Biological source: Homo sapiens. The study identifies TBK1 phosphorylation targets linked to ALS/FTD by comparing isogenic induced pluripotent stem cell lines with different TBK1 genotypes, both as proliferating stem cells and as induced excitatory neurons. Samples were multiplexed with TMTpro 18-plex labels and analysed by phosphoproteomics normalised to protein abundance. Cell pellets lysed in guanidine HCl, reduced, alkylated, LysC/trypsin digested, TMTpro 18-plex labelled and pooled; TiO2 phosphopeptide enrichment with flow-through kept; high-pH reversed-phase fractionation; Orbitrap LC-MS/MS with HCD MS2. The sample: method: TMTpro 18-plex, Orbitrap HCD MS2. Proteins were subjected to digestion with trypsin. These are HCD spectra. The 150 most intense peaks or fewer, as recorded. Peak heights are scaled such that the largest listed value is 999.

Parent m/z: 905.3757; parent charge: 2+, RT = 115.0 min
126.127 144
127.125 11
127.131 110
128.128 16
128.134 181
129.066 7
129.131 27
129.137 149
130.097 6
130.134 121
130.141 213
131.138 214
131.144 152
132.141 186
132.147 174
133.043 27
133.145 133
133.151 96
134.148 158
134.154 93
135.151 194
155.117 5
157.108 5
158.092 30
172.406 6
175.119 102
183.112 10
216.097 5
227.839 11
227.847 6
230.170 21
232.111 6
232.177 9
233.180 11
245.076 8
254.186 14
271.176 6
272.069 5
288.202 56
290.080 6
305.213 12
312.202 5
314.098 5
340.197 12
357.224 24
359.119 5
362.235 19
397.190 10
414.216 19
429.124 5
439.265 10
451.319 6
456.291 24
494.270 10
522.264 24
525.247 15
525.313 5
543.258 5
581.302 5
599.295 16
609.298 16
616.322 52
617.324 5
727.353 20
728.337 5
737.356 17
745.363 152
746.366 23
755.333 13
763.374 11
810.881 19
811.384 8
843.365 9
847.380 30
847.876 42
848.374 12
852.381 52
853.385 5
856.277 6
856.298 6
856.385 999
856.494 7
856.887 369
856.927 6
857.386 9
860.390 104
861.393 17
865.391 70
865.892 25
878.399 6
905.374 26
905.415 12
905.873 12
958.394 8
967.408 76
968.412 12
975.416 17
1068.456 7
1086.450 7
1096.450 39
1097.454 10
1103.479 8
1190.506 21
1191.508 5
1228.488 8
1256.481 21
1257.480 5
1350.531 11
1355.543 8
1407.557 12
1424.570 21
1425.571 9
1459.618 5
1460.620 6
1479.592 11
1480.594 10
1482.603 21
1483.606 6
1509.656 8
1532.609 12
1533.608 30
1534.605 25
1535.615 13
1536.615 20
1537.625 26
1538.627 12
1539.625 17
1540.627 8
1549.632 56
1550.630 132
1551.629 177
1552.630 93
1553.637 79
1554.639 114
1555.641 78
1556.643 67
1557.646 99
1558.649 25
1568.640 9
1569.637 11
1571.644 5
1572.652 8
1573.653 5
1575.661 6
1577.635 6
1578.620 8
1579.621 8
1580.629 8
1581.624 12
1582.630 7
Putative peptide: [TMTpro]-GC[Carbamidomethyl]SQDDEC[Carbamidomethyl]VS[Phospho]LR
How sure: 99%
Modified residues: a TMTpro tag on the N-terminus, carbamidomethylation on C2, carbamidomethylation on C8 and phosphorylation on S10
Elemental formula: C61[13C]7H114N19[15N]2O30PS2
Calculated monoisotopic mass: 1808.7395 Da
Explained intensity: 73%
Bond coverage: 11 of 11
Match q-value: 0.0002
Neutral mass: 1808.737 Da
Peak annotations:
m/z 175.119: y1
m/z 288.202: y2
m/z 362.235: b1
m/z 522.264: b2
m/z 609.298: b3
m/z 737.356: b4
m/z 852.381: b5
m/z 967.408: b6
m/z 1096.450: b7
m/z 1256.481: b8
m/z 1355.543: b9
m/z 157.108: y1-H2O
m/z 158.092: y1-NH3
m/z 271.176: y2-NH3
m/z 357.224: y3-H3PO4
m/z 456.291: y4-H3PO4
m/z 616.322: y5-H3PO4
m/z 745.363: y6-H3PO4
m/z 860.390: y7-H3PO4
m/z 975.416: y8-H3PO4
m/z 1103.479: y9-H3PO4
m/z 1190.506: y10-H3PO4
m/z 1350.531: y11-H3PO4
m/z 1424.570: b10-H3PO4
m/z 494.270: a2
m/z 581.302: a3
m/z 1068.456: a7
m/z 1228.488: a8
m/z 856.385: parent-H3PO4(2+)
m/z 905.374: parent(2+)
m/z 216.097: internal SQ
m/z 245.076: internal DE
m/z 272.069: internal EC[Carbamidomethyl]-H2O
m/z 290.080: internal EC[Carbamidomethyl]
m/z 359.119: internal QDD
m/z 133.043: imm(C(cam))
m/z 305.213: cleaved tag
m/z 126.127: reporter ion
m/z 127.125: reporter ion
m/z 127.131: reporter ion
m/z 128.128: reporter ion
m/z 128.134: reporter ion
m/z 129.131: reporter ion
m/z 129.137: reporter ion
m/z 130.134: reporter ion
m/z 130.141: reporter ion
m/z 131.138: reporter ion
m/z 131.144: reporter ion
m/z 132.141: reporter ion
m/z 132.147: reporter ion
m/z 133.145: reporter ion
m/z 133.151: reporter ion
m/z 134.148: reporter ion
m/z 134.154: reporter ion
m/z 135.151: reporter ion
m/z 617.324: y5-H3PO4 M+1
m/z 746.366: y6-H3PO4 M+1
m/z 853.385: b5 M+1
m/z 856.887: parent-H3PO4(2+) M+1
m/z 857.386: parent-H3PO4(2+) M+2
m/z 861.393: y7-H3PO4 M+1
m/z 905.873: parent(2+) M+1
m/z 968.412: b6 M+1
m/z 1097.454: b7 M+1
m/z 1191.508: y10-H3PO4 M+1
m/z 1257.480: b8 M+1
m/z 1425.571: b10-H3PO4 M+1